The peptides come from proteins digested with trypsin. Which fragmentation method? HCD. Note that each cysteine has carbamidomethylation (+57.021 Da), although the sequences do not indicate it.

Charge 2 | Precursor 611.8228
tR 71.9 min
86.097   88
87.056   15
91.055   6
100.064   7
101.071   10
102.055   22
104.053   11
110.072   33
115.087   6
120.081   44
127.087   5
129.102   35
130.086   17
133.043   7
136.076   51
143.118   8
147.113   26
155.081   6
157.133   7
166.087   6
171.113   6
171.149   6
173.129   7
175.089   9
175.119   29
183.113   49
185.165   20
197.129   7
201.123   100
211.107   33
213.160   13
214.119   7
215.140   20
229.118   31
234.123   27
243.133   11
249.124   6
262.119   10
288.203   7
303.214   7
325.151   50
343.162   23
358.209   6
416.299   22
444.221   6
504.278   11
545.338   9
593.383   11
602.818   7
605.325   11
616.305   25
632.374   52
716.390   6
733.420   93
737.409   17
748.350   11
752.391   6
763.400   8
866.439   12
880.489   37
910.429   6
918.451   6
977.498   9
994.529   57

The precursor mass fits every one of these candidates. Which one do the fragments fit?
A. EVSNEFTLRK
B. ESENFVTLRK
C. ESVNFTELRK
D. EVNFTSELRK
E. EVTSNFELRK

EVNFTSELRK, choice D. b and y ion matches: 5 for A, 3 for B, 4 for C, 10 for D and 6 for E.

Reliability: high, 99%
Marked peaks: 86.097 imm. L/I, 87.056 imm. N, 102.055 a1, 120.081 imm. F, 129.102 y1-18, 130.086 y1-17, 147.113 y1, 201.123 a2, 211.107 b2-18, 214.119 int. VN, 215.140 int. EL-28, 229.118 b2, 234.123 int. NF-28, 243.133 int. EL, 249.124 int. FT, 262.119 int. NF, 303.214 y2, 325.151 b3-18, 343.162 b3, 358.209 y6-18^2+, 416.299 y3, 545.338 y4, 602.818 parent-18^2+, 632.374 y5, 716.390 y6-17, 733.420 y6, 880.489 y7, 977.498 y8-17, 994.529 y8